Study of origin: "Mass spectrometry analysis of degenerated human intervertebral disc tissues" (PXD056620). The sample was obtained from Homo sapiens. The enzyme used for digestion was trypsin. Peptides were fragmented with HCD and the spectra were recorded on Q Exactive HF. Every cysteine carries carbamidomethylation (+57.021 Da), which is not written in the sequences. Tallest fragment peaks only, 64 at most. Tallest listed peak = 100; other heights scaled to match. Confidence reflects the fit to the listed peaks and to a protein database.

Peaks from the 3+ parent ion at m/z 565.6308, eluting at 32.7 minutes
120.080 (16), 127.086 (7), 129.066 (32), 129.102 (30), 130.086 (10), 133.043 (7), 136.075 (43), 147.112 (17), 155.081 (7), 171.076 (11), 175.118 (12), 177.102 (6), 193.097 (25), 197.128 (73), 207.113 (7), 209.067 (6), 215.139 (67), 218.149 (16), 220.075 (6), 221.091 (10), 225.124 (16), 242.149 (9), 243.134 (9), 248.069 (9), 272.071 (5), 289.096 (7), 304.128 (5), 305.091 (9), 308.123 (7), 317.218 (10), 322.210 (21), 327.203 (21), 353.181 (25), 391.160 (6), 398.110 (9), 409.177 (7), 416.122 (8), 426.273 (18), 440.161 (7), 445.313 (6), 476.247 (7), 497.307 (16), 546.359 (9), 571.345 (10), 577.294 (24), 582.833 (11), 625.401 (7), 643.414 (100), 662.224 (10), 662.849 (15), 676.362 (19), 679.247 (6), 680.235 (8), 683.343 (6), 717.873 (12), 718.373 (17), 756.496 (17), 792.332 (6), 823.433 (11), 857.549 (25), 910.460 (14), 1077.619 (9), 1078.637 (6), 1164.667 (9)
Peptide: EIQCSGYTLPTKVAK
Chance of being right: 99%
Modified residues: only the fixed ones; Theoretical neutral mass: 1693.8709 Da; Intensity explained: 60%; Protein match: Cartilage intermediate layer protein 1 (CILP, O75339); Organism: Homo sapiens; Observed mass: 1693.871 Da
Assigned peaks:
129.10,y1-H2O
130.09,y1-NH3
133.04,C(cam) immonium
136.08,Y immonium
147.11,y1
215.14,a2
218.15,y2
220.08,int. CS-CO
225.12,b2-H2O
242.15,int. IQ
243.13,b2
248.07,int. CS
289.10,int. QC
305.09,int. CSG
317.22,y3
322.21,y6++
327.20,int. PTK
353.18,b3-H2O
426.27,int. PTKV
445.31,y4
497.31,int. PTKVA
546.36,y5
582.83,y11++
625.40,y6-H2O
643.41,y6
662.85,y12++
717.87,y13-H2O++
718.37,y13-NH3++
756.50,y7
857.55,y8
1077.62,y10
1164.67,y11
Probable co-eluting peptide: GYSFVTTAER/2 at m/z 565.78, with y1 175.12, b2 221.09, b3 308.12, y4 476.25, y5 577.29, y6 676.36, y7 823.43, y8 910.46